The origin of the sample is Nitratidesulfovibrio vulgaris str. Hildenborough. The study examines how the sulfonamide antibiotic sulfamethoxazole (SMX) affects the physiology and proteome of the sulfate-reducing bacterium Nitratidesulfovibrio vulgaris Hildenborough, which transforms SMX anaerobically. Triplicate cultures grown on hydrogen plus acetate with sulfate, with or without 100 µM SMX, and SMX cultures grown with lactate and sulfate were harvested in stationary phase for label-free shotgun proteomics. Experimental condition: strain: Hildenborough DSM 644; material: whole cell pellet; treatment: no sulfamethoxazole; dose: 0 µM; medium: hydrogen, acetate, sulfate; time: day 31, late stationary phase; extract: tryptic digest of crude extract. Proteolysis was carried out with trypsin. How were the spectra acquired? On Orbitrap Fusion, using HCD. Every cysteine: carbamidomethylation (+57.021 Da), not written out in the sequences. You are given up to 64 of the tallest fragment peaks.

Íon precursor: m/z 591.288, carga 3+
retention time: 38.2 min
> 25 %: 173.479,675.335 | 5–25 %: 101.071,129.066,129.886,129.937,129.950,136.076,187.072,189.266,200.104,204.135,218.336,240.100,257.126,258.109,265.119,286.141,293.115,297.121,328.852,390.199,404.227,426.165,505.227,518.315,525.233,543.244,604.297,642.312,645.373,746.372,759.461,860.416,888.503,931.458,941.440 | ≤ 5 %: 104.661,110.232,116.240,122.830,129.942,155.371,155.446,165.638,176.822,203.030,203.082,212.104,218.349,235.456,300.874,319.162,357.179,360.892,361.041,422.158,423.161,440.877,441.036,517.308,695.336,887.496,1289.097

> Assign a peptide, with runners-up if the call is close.
EQGEVVAQANAAVDADGK [0.99]

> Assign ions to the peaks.
| m/z | ion |
|---|---|
| 101.071 | Q immonium |
| 204.135 | y2 |
| 240.100 | b2-H2O |
| 257.126 | ANA internal |
| 258.109 | b2 |
| 286.141 | GEV internal |
| 297.121 | b3-H2O |
| 319.162 | y3 |
| 357.179 | AAVD internal |
| 390.199 | y4 |
| 426.165 | b4-H2O |
| 505.227 | y5 |
| 525.233 | b5-H2O |
| 543.244 | b5 |
| 604.297 | y6 |
| 642.312 | b6 |
| 675.335 | y7 |
| 695.336 | b7-H2O |
| 746.372 | y8 |
| 860.416 | y9 |
| 931.458 | y10 |

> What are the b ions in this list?
b2, b5 and b6.

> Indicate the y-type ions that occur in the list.
y2, y3, y4, y5, y6, y7, y8, y9 and y10.

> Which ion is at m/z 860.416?
Ion: y9. m/z: 860.416. Corresponds to the last 9 residues (NAAVDADGK), charge 1+.

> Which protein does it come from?
DNA-directed RNA polymerase subunit beta (rpoB, Q727C7), residues 611 to 628.